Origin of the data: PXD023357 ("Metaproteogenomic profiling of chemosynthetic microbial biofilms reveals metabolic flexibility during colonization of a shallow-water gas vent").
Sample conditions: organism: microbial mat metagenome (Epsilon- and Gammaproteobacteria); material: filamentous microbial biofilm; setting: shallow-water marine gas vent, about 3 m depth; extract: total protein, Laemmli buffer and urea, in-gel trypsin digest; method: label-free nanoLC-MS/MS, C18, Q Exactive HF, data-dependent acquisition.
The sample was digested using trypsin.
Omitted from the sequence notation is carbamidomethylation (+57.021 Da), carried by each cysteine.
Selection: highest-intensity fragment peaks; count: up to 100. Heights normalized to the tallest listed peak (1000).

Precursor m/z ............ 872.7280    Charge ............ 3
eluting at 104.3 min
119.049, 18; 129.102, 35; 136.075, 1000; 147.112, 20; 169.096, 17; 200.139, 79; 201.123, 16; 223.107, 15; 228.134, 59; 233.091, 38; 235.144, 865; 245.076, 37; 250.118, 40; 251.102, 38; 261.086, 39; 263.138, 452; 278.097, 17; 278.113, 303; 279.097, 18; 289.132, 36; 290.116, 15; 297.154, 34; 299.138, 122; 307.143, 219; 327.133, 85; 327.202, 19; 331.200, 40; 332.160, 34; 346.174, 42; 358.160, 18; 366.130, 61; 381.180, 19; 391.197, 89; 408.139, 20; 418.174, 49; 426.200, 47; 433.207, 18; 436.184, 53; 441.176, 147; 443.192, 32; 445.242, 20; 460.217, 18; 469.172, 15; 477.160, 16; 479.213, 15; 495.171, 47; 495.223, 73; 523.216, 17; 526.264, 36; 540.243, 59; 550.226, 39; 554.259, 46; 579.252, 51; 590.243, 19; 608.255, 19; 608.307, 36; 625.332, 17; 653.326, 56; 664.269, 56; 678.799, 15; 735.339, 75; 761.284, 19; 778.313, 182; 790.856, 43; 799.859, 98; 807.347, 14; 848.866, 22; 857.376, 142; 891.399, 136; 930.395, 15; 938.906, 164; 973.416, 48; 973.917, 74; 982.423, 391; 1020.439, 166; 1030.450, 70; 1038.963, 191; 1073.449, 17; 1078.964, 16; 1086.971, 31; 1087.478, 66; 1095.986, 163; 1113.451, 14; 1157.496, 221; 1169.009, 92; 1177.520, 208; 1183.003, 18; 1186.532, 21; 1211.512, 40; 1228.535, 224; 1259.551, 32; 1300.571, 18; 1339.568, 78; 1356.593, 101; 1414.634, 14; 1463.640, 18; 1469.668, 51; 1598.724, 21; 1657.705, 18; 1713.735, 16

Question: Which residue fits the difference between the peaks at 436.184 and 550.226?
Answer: Observed difference: 114.042. Matching residue: asparagine (N). Residue mass: 114.043.

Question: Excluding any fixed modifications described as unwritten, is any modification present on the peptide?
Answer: None.

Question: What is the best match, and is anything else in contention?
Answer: VYYNLSYDELQAHEINNNECK, very strong, 99%

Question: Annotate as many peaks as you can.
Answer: 129.102 (y1-H2O), 136.075 (Y immonium), 147.112 (y1), 200.139 (int(NL-CO)), 201.123 (int(LS)), 223.107 (int(SY-CO)), 228.134 (int(NL)), 233.091 (int(SY-H2O)), 235.144 (a2), 245.076 (int(DE)), 250.118 (int(YN-CO)), 251.102 (int(SY)), 263.138 (b2), 278.113 (int(YN)), 279.097 (int(YD)), 289.132 (y2-H2O), 290.116 (y2-NH3), 299.138 (int(YY-CO)), 307.143 (y2), 327.133 (int(YY)), 358.160 (int(DEL)), 366.130 (int(SYD)), 391.197 (int(YNL)), 408.139 (int(YDE)), 418.174 (y3-H2O), 426.200 (b3), 436.184 (y3), 441.176 (int(YYN)), 479.213 (int(LSYD)), 495.171 (int(SYDE)), 523.216 (b4-NH3), 540.243 (b4), 550.226 (y4), 554.259 (int(YYNL)), 579.252 (y9(2+)), 625.332 (a5), 653.326 (b5), 664.269 (y5), 678.799 (y11(2+)), 735.339 (y12(2+)), 761.284 (y6-NH3), 778.313 (y6), 790.856 (y13-H2O(2+)), 799.859 (y13(2+)), 848.866 (y14-NH3(2+)), 857.376 (y14(2+)), 891.399 (y7), 930.395 (y15-NH3(2+)), 938.906 (y15(2+)), 973.416 (y16-H2O(2+)), 973.917 (y16-NH3(2+)), 982.423 (y16(2+)), 1020.439 (y8), 1030.450 (y17-NH3(2+)), 1038.963 (y17(2+)), 1086.971 (y18-H2O(2+)), 1087.478 (y18-NH3(2+)), 1095.986 (y18(2+)), 1157.496 (y9), 1169.009 (y19-NH3(2+)), 1177.520 (y19(2+)), 1211.512 (y10-NH3), 1228.535 (y10), 1339.568 (y11-NH3), 1356.593 (y11), 1469.668 (y12), 1598.724 (y13), 1713.735 (y14)